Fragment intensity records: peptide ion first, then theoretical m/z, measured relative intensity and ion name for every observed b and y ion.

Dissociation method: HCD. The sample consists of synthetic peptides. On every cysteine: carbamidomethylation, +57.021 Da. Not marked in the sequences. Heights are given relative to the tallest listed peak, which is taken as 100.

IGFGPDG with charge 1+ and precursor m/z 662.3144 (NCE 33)
171.11	4	b2+
191.07	4	y2+
288.12	100	y3+
318.18	3	b3+
345.14	73	y4+
375.20	5	b4+
492.21	14	y5+
549.23	8	y6+
587.28	2	b6+

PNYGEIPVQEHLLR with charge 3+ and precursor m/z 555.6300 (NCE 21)
175.12	5	y1+
212.10	61	b2+
269.68	5	y4++
288.20	4	y2+
334.20	2	y5++
375.17	25	b3+
398.23	5	y6++
401.29	6	y3+
496.29	79	y8++
538.35	8	y4+
552.83	39	y9++
561.23	14	b5+
617.35	9	y10++
632.80	3	b11++
645.86	75	y11++
667.39	14	y5+
674.31	30	b6+
689.34	3	b12++
727.39	100	y12++
745.89	5	b13++
784.41	71	y13++
795.45	17	y6+
870.44	5	b8+
894.52	3	y7+
991.57	23	y8+
1104.65	2	y9+

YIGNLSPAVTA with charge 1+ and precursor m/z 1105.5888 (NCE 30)
191.10	8	y2+
277.15	13	b2+
290.17	11	y3+
361.21	3	y4+
448.22	28	b4+
458.26	100	y5+
545.29	22	y6+
561.30	19	b5+
648.34	17	b6+
816.43	10	b8+
915.49	9	b9+
1016.54	3	b10+

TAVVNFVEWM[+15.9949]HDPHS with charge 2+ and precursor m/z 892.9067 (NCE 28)
173.09	44	b2+
243.11	15	y2+
272.16	100	b3+
340.16	98	y3+
371.23	41	b4+
455.19	12	y4+
485.27	10	b5+
592.25	19	y5+
632.34	19	b6+
707.80	32	y11++
739.28	17	y6+
757.33	34	y12++
806.86	25	y13++
840.39	20	b14++
925.36	27	y7+
1054.40	41	y8+
1153.47	38	y9+
1300.54	22	y10+
1414.58	36	y11+
1445.65	28	b12+
1513.65	10	y12+

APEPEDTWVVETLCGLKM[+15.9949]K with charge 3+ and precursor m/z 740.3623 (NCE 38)
147.11	47	y1+
169.10	100	b2+
294.15	48	y2+
298.14	49	b3+
376.69	10	y6++
422.24	38	y3+
535.33	12	y4+
592.35	43	y5+
639.26	9	b6+
740.31	10	b7+
752.38	47	y6+
848.43	9	y14++
865.46	30	y7+
926.39	34	b8+
961.47	13	y16++
966.51	32	y8+
1025.46	32	b9+
1095.55	44	y9+
1124.53	11	b10+
1194.62	59	y10+
1293.69	22	y11+
1479.77	10	y12+